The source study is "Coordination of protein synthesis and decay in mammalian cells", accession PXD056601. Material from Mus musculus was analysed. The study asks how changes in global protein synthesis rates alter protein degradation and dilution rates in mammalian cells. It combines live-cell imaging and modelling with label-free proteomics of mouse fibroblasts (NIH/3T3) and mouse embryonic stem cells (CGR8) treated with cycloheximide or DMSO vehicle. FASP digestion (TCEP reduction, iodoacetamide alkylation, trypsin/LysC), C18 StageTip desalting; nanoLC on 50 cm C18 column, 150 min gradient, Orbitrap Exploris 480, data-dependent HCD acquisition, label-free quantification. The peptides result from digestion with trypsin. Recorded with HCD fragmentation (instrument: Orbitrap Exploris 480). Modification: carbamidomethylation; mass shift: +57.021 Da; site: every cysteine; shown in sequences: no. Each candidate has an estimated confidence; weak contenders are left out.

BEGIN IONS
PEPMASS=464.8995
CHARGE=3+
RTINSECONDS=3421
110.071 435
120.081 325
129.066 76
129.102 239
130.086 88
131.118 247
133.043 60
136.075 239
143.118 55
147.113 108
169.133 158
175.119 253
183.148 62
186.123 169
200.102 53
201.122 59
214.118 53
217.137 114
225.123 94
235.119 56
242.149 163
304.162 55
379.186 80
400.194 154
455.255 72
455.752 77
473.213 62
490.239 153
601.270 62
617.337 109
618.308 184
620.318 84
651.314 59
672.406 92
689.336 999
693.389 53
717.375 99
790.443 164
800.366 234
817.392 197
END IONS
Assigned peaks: y1-18 (129.102), y1-17 (130.086), imm. C(cam) (133.043), y1 (147.113), a2 (217.137), y5 (620.318), y6 (717.375)
What it could be:
- LMLGTCPTKEDK	90%
PTMs: only the fixed ones
Theoretical neutral mass: 1391.6789 Da
Matched intensity: 13%
Cleavages seen: 3 of 11
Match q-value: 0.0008
Species: Mus musculus
Observed mass: 1391.677 Da
Order not shown by the fragments: L1-C6, T8-D11